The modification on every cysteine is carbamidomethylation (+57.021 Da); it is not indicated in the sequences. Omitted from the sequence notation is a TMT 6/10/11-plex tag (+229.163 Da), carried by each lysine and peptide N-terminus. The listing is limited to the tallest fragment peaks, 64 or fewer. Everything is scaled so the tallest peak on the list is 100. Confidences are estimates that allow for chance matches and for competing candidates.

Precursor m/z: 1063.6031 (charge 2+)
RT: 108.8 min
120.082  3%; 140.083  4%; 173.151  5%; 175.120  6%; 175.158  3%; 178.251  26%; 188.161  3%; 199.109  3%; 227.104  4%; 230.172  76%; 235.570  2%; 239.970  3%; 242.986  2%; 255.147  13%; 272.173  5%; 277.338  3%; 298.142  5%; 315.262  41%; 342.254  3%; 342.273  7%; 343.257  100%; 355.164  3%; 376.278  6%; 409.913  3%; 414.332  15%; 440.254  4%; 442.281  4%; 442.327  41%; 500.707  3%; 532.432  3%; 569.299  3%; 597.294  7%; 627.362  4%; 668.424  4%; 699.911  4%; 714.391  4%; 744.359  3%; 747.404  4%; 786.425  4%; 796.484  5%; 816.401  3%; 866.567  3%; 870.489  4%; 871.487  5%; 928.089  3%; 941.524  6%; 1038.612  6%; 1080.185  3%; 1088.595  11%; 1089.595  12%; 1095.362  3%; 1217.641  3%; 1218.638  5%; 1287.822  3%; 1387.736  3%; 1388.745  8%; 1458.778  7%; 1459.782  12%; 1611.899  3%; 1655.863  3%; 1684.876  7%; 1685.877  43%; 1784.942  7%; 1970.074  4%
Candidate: LVPEAGLEFAGVSGQGLPR, very strong
PTMs: only the fixed ones | Molecular formula: C93[13C]4H157N24[15N]O28 | Calculated mass: 2125.1734 Da | Mass error: +8.6 ppm | Bonds covered: 14 of 18 | From protein: UDP-N-acetylglucosamine--N-acetylmuramyl-(pentapeptide) pyrophosphoryl-undecaprenol N-acetylglucosamine transferase (murG, B8FT56) | Location: 46-64 | Taxon: Desulfitobacterium hafniense | Observed mass: 2125.192 Da | Stretches of unproven order: P3-E4, G11-V12, G14-Q15, G16-L17
Assignments:
175.120 y1
272.173 y2
442.281 y4
627.362 y6
714.391 y7
870.489 y9
941.524 y10
1088.595 y11
1217.641 y12
1387.736 y14
1458.778 y15
1684.876 y17
343.257 b1
442.327 b2
668.424 b4
796.484 b6
1038.612 b8
255.147 y2-NH3
315.262 a1
414.332 a2
199.109 internal-PE-CO
227.104 internal-PE
298.142 internal-PEA
355.164 internal-PEAG
597.294 internal-PEAGLE
120.082 imm(F)
230.172 tag ion
1089.595 y11 isotope

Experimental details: Species sampled: Desulfitobacterium hafniense DCB-2. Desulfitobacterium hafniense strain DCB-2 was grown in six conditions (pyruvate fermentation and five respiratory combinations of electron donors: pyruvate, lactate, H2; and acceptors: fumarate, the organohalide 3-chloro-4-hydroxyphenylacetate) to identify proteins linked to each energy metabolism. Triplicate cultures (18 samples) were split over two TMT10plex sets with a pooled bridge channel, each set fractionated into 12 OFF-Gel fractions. Sample details: strain: DCB-2; material: cells; extract: OFF-Gel peptide fraction; fraction: 02. The proteins had been digested by trypsin. Tandem mass spectra were obtained on Orbitrap Fusion Lumos by means of HCD fragmentation.